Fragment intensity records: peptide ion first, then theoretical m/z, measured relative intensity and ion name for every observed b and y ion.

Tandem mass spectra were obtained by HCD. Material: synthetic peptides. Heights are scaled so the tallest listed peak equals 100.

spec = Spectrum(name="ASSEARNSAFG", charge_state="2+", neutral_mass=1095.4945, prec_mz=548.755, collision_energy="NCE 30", x=[159.076, 223.108, 402.186, 651.321, 716.332, 722.358, 803.364, 851.401, 874.401, 938.433, 1025.465], height=[18, 78, 6, 5, 13, 15, 15, 9, 100, 28, 8], annotation=["b2", "y2", "b8(2+)", "y6", "b7", "y7", "b8", "y8", "b9", "y9", "y10"])

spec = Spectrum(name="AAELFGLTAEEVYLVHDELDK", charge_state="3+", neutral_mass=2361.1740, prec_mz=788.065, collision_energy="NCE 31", x=[143.081, 147.113, 262.140, 272.124, 375.224, 385.208, 504.266, 566.288, 589.298, 619.293, 680.343, 702.382, 756.352, 780.383, 830.907, 855.421, 872.451, 887.449, 915.960, 968.505, 989.494, 1131.568, 1230.636, 1231.620, 1359.679, 1559.759, 1660.807], height=[69, 32, 6, 100, 5, 26, 15, 7, 8, 23, 9, 10, 47, 18, 22, 23, 7, 13, 16, 35, 25, 43, 15, 13, 17, 12, 6], annotation=["b2", "y1", "y2", "b3", "y3", "b4", "y4", "y9(2+)", "b6", "y5", "y11(2+)", "b7", "y6", "y13(2+)", "y14(2+)", "y7", "b16(2+)", "y15(2+)", "y16(2+)", "y8", "y17(2+)", "y9", "y10", "b12", "y11", "y13", "y14"])

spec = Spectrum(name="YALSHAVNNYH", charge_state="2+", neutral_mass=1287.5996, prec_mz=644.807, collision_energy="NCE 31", x=[156.077, 235.108, 319.140, 348.192, 427.699, 433.183, 471.215, 527.757, 547.226, 563.275, 643.320, 646.294, 717.331, 742.388, 854.390, 856.431, 941.422, 970.474, 1054.506, 1133.537], height=[100, 12, 4, 3, 4, 3, 6, 6, 2, 2, 4, 4, 7, 4, 4, 3, 3, 3, 5, 5], annotation=["y1", "b2", "y2", "b3", "y7(2+)", "y3", "y8(2+)", "y9(2+)", "y4", "y10(2+)", "b6", "y5", "y6", "b7", "y7", "b8", "y8", "b9", "y9", "b10"])

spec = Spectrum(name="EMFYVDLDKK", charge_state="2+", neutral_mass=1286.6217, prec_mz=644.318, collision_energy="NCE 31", x=[147.113, 261.090, 275.208, 390.235, 408.159, 440.742, 503.319, 514.277, 571.222, 579.797, 618.346, 717.414, 880.477, 1027.546, 1158.586], height=[17, 74, 58, 15, 22, 11, 27, 38, 4, 9, 72, 100, 98, 93, 3], annotation=["y1", "b2", "y2", "y3", "b3", "y7(2+)", "y4", "y8(2+)", "b4", "y9(2+)", "y5", "y6", "y7", "y8", "y9"])

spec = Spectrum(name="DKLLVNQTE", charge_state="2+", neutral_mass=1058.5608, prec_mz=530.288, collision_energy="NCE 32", x=[148.060, 244.129, 249.108, 342.208, 357.213, 377.167, 406.237, 456.761, 470.297, 491.210, 569.366, 683.409, 703.362, 811.467, 912.515], height=[95, 55, 100, 14, 61, 17, 9, 10, 99, 25, 86, 17, 10, 29, 8], annotation=["y1", "b2", "y2", "b6(2+)", "b3", "y3", "b7(2+)", "b8(2+)", "b4", "y4", "b5", "b6", "y6", "b7", "b8"])

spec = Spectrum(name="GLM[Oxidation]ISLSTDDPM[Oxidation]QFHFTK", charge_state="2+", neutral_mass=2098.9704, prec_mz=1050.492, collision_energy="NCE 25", x=[248.160, 318.148, 395.229, 518.264, 532.288, 631.348, 679.356, 718.380, 835.380, 891.922, 965.440, 1049.482, 1051.503, 1166.530, 1281.557, 1382.604, 1469.637, 1582.721, 1669.753], height=[9, 55, 27, 27, 18, 18, 9, 9, 9, 9, 18, 27, 100, 36, 18, 36, 55, 18, 27], annotation=["y2", "b3", "y3", "b5", "y4", "b6", "y5", "b7", "y14(2+)", "y15(2+)", "y16(2+)", "b10", "y8", "y9", "y10", "y11", "y12", "y13", "y14"])

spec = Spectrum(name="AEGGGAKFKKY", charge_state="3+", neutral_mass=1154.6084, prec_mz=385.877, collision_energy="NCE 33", x=[182.081, 201.087, 258.108, 310.176, 357.221, 372.151, 392.739, 421.250, 438.271, 449.761, 478.272, 542.793, 585.340, 713.434, 784.472, 841.493, 898.515, 955.536], height=[46, 43, 2, 69, 6, 4, 10, 19, 16, 30, 100, 15, 23, 17, 4, 5, 5, 3], annotation=["y1", "b2", "b3", "y2", "y5(2+)", "b5", "y6(2+)", "y7(2+)", "y3", "y8(2+)", "y9(2+)", "y10(2+)", "y4", "y5", "y6", "y7", "y8", "y9"])

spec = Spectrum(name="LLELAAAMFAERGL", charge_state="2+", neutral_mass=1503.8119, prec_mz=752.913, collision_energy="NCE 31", x=[132.102, 189.123, 227.175, 345.224, 356.218, 469.302, 474.267, 540.339, 545.304, 611.376, 682.413, 692.373, 696.371, 813.454, 823.413, 894.450, 965.487, 1036.524, 1149.609, 1278.651, 1391.735], height=[2, 1, 72, 14, 82, 13, 12, 12, 26, 11, 8, 50, 2, 3, 61, 76, 100, 81, 35, 35, 4], annotation=["y1", "y2", "b2", "y3", "b3", "b4", "y4", "b5", "y5", "b6", "b7", "y6", "y13(2+)", "b8", "y7", "y8", "y9", "y10", "y11", "y12", "y13"])

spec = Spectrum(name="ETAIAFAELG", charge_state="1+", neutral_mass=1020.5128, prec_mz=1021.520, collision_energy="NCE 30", x=[189.123, 231.098, 302.135, 415.219, 486.256, 633.324, 704.361, 833.404], height=[9, 7, 100, 52, 59, 42, 40, 32], annotation=["y2", "b2", "b3", "b4", "b5", "b6", "b7", "b8"])

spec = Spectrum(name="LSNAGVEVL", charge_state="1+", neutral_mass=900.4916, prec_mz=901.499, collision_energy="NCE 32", x=[132.102, 201.123, 231.170, 315.166, 360.213, 386.203, 443.225, 516.303, 542.293, 587.340, 671.336, 770.404], height=[26, 44, 33, 83, 9, 86, 94, 9, 100, 8, 82, 27], annotation=["y1", "b2", "y2", "b3", "y3", "b4", "b5", "y5", "b6", "y6", "b7", "b8"])

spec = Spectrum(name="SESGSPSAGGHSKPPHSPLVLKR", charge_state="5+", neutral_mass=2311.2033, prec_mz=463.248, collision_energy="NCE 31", x=[175.119, 217.082, 303.214, 363.255, 381.905, 406.771, 416.298, 475.301, 499.300, 515.366, 523.827, 537.314, 560.993, 572.353, 590.004, 622.355, 628.450, 636.401, 651.366, 670.373, 679.917, 713.371, 725.503, 748.446, 776.957, 805.468, 812.535, 840.986, 884.502, 933.029, 949.594, 1046.647, 1143.700], height=[34, 99, 6, 53, 6, 16, 25, 8, 6, 32, 14, 14, 38, 66, 75, 100, 15, 9, 13, 7, 12, 6, 96, 4, 4, 11, 40, 16, 16, 5, 7, 9, 18], annotation=["y1", "b2", "y2", "y6(2+)", "y10(3+)", "y7(2+)", "y3", "y8(2+)", "y13(3+)", "y4", "y9(2+)", "y15(3+)", "y16(3+)", "y10(2+)", "y17(3+)", "y18(3+)", "y5", "y11(2+)", "y19(3+)", "y20(3+)", "y12(2+)", "b22(3+)", "y6", "y13(2+)", "y14(2+)", "y15(2+)", "y7", "y16(2+)", "y17(2+)", "y18(2+)", "y8", "y9", "y10"])

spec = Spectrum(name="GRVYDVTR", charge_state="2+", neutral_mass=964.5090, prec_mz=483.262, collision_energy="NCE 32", x=[175.119, 214.130, 276.167, 313.198, 375.235, 396.206, 476.262, 490.262, 591.289, 653.325, 690.357, 752.394, 791.405], height=[43, 14, 6, 3, 80, 4, 5, 15, 100, 41, 28, 43, 15], annotation=["y1", "b2", "y2", "b3", "y3", "b7(2+)", "b4", "y4", "b5", "y5", "b6", "y6", "b7"])

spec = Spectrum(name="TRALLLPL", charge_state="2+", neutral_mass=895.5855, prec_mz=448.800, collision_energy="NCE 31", x=[229.155, 258.156, 342.239, 442.277, 555.361, 668.445], height=[100, 2, 2, 6, 43, 72], annotation=["y2", "b2", "y3", "b4", "b5", "b6"])

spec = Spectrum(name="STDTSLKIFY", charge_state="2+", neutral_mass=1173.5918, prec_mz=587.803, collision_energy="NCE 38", x=[182.081, 189.087, 304.114, 329.150, 405.162, 442.234, 492.194, 570.329, 605.278, 683.413, 733.373, 770.445, 846.457, 871.492, 986.519, 993.525], height=[100, 87, 41, 48, 17, 3, 13, 27, 14, 11, 7, 9, 41, 6, 5, 7], annotation=["y1", "b2", "b3", "y2", "b4", "y3", "b5", "y4", "b6", "y5", "b7", "y6", "b8", "y7", "y8", "b9"])